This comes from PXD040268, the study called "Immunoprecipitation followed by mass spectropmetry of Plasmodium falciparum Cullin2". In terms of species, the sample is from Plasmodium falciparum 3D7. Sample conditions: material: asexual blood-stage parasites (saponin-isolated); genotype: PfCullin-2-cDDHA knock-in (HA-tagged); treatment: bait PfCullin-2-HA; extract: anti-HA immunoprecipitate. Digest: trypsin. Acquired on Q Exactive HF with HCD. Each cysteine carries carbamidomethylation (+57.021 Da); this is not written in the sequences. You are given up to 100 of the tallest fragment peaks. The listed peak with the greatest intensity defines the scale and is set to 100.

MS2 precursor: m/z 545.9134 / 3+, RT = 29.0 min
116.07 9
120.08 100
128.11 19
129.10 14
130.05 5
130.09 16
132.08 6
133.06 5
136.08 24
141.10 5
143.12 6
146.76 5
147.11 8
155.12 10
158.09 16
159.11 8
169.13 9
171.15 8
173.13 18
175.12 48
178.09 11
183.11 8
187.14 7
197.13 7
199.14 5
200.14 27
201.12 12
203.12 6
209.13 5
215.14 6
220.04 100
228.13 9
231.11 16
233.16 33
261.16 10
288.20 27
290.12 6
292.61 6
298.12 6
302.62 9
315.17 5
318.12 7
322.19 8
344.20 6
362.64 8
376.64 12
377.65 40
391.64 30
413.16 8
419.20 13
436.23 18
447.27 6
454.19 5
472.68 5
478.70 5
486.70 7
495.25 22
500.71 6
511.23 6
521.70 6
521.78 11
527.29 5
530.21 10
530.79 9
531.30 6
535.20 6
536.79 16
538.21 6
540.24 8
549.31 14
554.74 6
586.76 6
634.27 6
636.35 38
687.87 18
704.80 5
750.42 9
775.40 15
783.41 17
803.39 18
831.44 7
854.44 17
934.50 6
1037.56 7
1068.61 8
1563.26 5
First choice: NLYHSEAFSINFR, carrying a calcium ion in place of two protons (+37.947 Da) at an undetermined site 90%
Source protein: Alpha-1-antiproteinase (SERPINA1, P34955) | Residues: 158-170 | Observed mass: 1634.718 Da
Peak assignments: 120.08 = imm. F; 136.08 = imm. Y; 158.09 = y1-NH3; 175.12 = y1; 200.14 = a2; 228.13 = b2; 315.17 = int. SIN; 322.19 = y2; 391.64 = b6(2+); 419.20 = y3-NH3; 436.23 = y3; 511.23 = y8(2+); 535.20 = b9-H2O(2+); 540.24 = precursor-NH3(3+); 549.31 = y4; 554.74 = y9(2+); 636.35 = y5; 704.80 = y11(2+); 783.41 = y6; 854.44 = y7